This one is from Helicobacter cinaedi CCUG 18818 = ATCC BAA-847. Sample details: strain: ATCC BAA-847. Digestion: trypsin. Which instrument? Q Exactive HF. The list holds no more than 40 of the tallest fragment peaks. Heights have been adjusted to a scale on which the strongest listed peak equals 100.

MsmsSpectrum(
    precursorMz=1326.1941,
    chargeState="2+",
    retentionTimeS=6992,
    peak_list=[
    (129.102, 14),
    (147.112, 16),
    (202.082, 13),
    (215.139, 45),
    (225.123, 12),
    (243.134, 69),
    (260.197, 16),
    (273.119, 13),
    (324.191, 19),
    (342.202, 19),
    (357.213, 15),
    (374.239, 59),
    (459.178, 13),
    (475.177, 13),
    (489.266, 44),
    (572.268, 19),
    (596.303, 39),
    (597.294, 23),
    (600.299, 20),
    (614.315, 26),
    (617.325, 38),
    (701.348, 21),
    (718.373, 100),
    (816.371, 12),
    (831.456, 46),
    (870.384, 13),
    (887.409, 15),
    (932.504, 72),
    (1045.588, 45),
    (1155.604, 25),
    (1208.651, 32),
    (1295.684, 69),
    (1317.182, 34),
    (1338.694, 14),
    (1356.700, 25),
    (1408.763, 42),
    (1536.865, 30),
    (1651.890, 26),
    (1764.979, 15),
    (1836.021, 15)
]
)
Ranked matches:
* ELVSNASDALDKLSYLTLTQDNLK (confidence 99%)
PTMs: none
Molecular formula: C115H191N29O42
Theoretical neutral mass: 2650.3701 Da
Matched intensity: 94%
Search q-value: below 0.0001
Source protein: Chaperone protein HtpG (htpG, A0AAI8MM16)
Observed mass: 2650.374 Da
Order not shown by the fragments: E1-L2, S4-A6
Ions assigned: 129.102 (y1-18); 147.112 (y1); 202.082 (SN internal); 215.139 (a2); 225.123 (b2-18); 243.134 (b2); 260.197 (y2); 273.119 (SNA internal); 324.191 (b3-18); 342.202 (b3); 357.213 (y3-17); 374.239 (y3); 489.266 (y4); 596.303 (b6-18); 600.299 (y5-17); 614.315 (b6); 617.325 (y5); 701.348 (b7); 718.373 (y6); 816.371 (b8); 831.456 (y7); 870.384 (b9-17); 887.409 (b9); 932.504 (y8); 1045.588 (y9); 1155.604 (y21^2); 1208.651 (y10); 1295.684 (y11); 1317.182 (parent-18^2); 1338.694 (b13-18); 1356.700 (b13); 1408.763 (y12); 1536.865 (y13); 1651.890 (y14); 1764.979 (y15); 1836.021 (y16)